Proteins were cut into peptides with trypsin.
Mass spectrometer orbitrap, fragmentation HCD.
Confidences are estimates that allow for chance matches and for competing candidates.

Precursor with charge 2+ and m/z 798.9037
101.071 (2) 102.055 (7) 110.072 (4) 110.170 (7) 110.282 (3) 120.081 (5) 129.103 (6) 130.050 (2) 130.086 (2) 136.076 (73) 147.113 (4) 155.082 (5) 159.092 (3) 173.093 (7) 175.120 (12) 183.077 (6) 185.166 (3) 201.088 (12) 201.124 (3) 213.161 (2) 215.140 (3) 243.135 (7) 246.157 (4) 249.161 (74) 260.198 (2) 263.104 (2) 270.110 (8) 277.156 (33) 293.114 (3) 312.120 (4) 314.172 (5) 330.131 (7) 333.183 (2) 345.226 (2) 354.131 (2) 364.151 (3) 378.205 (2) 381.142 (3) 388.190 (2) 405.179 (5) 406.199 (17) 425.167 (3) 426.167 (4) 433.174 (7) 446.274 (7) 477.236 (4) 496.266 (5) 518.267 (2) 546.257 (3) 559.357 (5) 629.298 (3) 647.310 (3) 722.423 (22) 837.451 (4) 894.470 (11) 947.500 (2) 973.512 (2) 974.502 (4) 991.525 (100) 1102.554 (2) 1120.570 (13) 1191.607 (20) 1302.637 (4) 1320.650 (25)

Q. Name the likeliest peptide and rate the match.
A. YLEAEPGDYITVAR
Estimated probability: 99%
Other candidates: none close

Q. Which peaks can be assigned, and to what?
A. {"175.12": "y1", "246.16": "y2", "345.23": "y3", "446.27": "y4", "559.36": "y5", "722.42": "y6", "837.45": "y7", "894.47": "y8", "991.53": "y9", "496.27": "y9(2+)", "1120.57": "y10", "1191.61": "y11", "1320.65": "y12", "277.16": "b2", "406.20": "b3", "477.24": "b4", "973.51": "y9-18", "974.50": "y9-17", "1102.55": "y10-18", "1302.64": "y12-18", "388.19": "b3-18", "249.16": "a2", "378.21": "a3", "155.08": "PG internal", "173.09": "EA-28 internal", "183.08": "EA-18 internal", "201.09": "EA internal", "201.12": "TV internal", "215.14": "IT internal", "243.14": "LE internal", "270.11": "PGD internal", "312.12": "EAE-18 internal", "314.17": "LEA internal", "330.13": "EAE internal", "433.17": "PGDY internal", "546.26": "PGDYI internal", "647.31": "PGDYIT internal", "102.06": "E immonium", "136.08": "Y immonium"}